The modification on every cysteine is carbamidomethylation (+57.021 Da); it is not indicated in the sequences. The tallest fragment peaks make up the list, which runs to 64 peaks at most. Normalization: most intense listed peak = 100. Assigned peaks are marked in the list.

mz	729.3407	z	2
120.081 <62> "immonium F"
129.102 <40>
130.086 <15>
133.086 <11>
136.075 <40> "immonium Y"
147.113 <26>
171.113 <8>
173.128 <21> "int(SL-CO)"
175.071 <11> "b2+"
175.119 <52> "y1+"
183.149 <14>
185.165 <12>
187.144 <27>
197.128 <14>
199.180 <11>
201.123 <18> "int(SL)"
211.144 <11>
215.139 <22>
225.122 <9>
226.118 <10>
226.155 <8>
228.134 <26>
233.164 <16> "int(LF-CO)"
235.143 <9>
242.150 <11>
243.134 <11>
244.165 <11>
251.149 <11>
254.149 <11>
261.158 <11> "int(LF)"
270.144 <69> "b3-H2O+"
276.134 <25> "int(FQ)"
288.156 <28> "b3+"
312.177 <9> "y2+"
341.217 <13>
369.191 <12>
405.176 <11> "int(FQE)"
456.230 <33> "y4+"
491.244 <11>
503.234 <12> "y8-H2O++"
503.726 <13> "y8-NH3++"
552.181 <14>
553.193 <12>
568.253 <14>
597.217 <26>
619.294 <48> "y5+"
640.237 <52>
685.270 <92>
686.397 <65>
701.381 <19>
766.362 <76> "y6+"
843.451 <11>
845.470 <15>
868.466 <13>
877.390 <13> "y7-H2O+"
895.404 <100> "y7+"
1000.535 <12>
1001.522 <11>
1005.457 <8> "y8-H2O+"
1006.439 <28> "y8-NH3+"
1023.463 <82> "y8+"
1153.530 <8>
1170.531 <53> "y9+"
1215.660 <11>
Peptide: SSLFQEFYSGHR (99%)
Molecular formula: C66H92N18O20; Calculated monoisotopic mass: 1456.6735 Da; Error: -4.6 ppm; Share of listed intensity explained: 53%; Cleavages seen: 9 of 11; Neutral mass: 1456.667 Da

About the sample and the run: Species sampled: Homo sapiens. Sample conditions: run type: fraction series; strain: HEK293; material: cells; dose: 250 µg peptide; fraction: 06. Fragmentation technique: HCD.